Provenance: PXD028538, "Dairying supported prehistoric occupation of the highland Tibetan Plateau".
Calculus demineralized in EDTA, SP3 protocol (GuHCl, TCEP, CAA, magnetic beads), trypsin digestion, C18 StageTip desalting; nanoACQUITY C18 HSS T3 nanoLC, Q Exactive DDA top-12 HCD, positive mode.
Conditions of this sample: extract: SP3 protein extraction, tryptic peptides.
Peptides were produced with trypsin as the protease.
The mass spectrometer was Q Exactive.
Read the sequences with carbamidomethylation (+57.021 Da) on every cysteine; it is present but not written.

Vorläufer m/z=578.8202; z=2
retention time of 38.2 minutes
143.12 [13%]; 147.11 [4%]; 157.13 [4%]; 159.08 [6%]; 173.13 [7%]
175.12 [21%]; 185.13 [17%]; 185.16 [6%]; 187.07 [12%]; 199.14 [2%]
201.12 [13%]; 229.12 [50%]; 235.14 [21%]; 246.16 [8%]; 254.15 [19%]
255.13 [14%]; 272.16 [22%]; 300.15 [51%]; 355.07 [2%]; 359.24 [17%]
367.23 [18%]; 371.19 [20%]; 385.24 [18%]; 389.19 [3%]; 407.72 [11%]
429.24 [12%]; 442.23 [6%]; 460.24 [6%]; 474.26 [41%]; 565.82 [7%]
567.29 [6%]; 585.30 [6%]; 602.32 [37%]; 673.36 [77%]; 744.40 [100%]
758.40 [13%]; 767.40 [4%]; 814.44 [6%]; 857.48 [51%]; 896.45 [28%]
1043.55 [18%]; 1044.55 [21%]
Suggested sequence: LDALAAQDRLA
Assignment confidence: 0.99
Elemental formula: C49H85N15O17; Matched intensity: 70%; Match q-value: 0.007
Peaks accounted for:
143.12 [13%] = unknown; 147.11 [4%] = unknown; 157.13 [4%] = unknown; 159.08 [6%] = internal DA-CO; 173.13 [7%] = unknown
175.12 [21%] = unknown; 185.13 [17%] = y2-H2O; 185.16 [6%] = unknown; 187.07 [12%] = internal DA; 199.14 [2%] = unknown
201.12 [13%] = a2; 229.12 [50%] = b2; 235.14 [21%] = unknown; 246.16 [8%] = unknown; 254.15 [19%] = unknown
255.13 [14%] = unknown; 272.16 [22%] = a3; 300.15 [51%] = b3; 355.07 [2%] = unknown; 359.24 [17%] = y3
367.23 [18%] = unknown; 371.19 [20%] = internal DALA; 385.24 [18%] = unknown; 389.19 [3%] = unknown; 407.72 [11%] = unknown
429.24 [12%] = y8(2+); 442.23 [6%] = unknown; 460.24 [6%] = unknown; 474.26 [41%] = y4; 565.82 [7%] = unknown
567.29 [6%] = unknown; 585.30 [6%] = y5-NH3; 602.32 [37%] = y5; 673.36 [77%] = y6; 744.40 [100%] = y7
758.40 [13%] = unknown; 767.40 [4%] = unknown; 814.44 [6%] = unknown; 857.48 [51%] = y8; 896.45 [28%] = unknown
1043.55 [18%] = y10; 1044.55 [21%] = y10 iso1